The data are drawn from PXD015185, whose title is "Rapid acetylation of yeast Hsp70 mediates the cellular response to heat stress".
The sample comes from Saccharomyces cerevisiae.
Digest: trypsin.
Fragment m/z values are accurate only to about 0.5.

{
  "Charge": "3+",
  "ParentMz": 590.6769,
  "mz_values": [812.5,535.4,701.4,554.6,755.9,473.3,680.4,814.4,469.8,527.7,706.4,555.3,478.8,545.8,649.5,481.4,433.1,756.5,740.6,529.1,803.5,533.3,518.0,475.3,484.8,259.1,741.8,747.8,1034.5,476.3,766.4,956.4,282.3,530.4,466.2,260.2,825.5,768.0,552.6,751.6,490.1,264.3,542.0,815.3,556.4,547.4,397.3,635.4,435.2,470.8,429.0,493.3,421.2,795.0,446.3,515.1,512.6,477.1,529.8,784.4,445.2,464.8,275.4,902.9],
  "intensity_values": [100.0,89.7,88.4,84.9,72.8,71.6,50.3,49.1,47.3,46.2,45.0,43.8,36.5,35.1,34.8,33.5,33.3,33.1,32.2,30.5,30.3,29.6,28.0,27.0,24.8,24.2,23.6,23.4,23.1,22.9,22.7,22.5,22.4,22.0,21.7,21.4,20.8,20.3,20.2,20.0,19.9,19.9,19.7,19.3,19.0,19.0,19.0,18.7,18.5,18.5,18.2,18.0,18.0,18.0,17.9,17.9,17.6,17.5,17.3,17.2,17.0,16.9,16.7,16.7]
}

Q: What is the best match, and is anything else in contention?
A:
#1 RVPLTIEM(+15.99)LDINVLK | confident

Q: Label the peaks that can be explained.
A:
466.2: b4
473.3: y4
478.8: b8++
481.4: y8++
535.4: b9++
545.8: y9++
649.5: b11++
680.4: b6
701.4: y6
706.4: b12++
755.9: b13++
812.5: b14++
814.4: y7
815.3: y7 M+1
956.4: b8

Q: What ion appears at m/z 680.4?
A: The annotation at m/z 680.4 is b6, which stands for the first 6 residues (RVPLTI), charge 1+.